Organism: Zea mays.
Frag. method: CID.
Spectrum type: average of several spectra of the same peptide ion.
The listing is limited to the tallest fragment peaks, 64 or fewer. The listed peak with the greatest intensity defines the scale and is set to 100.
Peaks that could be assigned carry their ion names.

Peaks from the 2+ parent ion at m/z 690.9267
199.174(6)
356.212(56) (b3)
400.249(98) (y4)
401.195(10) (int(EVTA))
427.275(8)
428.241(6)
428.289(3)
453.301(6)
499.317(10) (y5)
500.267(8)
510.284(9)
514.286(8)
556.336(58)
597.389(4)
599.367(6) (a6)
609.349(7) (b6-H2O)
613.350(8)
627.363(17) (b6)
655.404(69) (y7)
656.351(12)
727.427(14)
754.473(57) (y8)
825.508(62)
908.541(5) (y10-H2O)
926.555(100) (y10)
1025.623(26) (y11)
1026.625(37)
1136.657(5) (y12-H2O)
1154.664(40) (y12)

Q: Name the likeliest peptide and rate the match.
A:
1) LIEVTAVVGVPGVK: 0.99

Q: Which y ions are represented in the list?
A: y4, y5, y7, y8, y10, y11 and y12.

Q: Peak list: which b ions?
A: b3 and b6.